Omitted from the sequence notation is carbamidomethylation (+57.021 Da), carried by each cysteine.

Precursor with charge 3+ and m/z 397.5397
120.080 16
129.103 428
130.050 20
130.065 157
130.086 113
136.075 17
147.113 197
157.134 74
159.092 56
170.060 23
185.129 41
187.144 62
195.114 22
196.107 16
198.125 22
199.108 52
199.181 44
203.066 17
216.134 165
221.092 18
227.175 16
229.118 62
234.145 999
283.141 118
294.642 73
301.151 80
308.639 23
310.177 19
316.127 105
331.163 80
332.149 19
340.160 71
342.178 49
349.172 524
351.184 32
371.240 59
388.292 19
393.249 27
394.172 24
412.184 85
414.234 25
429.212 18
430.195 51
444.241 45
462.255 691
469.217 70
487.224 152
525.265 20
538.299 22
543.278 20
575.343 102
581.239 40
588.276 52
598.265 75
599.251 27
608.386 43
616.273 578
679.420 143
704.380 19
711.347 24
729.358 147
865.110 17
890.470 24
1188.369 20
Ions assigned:
- 147.11: y1 +K
- 234.15: y2 +S
- 349.17: y3 +D
- 462.26: y4 +I
- 575.34: y5 +I
- 704.38: y6 +E
- 890.47: y7 +W
- 538.30: y9²⁺ +GK
- 301.15: b3 +DGK
- 487.22: b4 +W
- 616.27: b5 +E
- 308.64: b5²⁺
- 729.36: b6 +I
- 129.10: y1-H2O
- 130.09: y1-NH3
- 216.13: y2-H2O
- 331.16: y3-H2O
- 332.15: y3-NH3
- 444.24: y4-H2O
- 283.14: b3-H2O
- 469.22: b4-H2O
- 598.27: b5-H2O
- 599.25: b5-NH3
- 711.35: b6-H2O
- 588.28: a5
- 199.18: int. II-CO
- 203.07: int. DS
- 227.18: int. II
- 229.12: int. ID
- 316.13: int. WE
- 429.21: int. WEI
- 159.09: immonium W
Likeliest peptide: DGKWEIIDSK
Confidence: secure
Modifications: none
Mass error: -0.5 ppm
Backbone bonds with an ion: 8 of 9
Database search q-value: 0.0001
Protein match: P-type Ca(2+) transporter (PF3D7_0106300, Q76NN8)
Protein positions: 138-147
Protein's organism: Plasmodium falciparum
Measured neutral mass: 1189.597 Da
Order not shown by the fragments: G2-K3

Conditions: Organism of origin: Plasmodium falciparum 3D7. Recorded for this sample: strain: 3D7; material: schizont-stage parasites (saponin-lysed infected erythrocytes); treatment: vehicle (DMSO); time: 11 hours labelling, 34 to 45 hours post-invasion; medium: RPMI 1640 with Albumax II; extract: YnMyr-labelled proteins, neutravidin enriched. The digesting enzyme was trypsin. The experiment used Q Exactive as its mass spectrometer.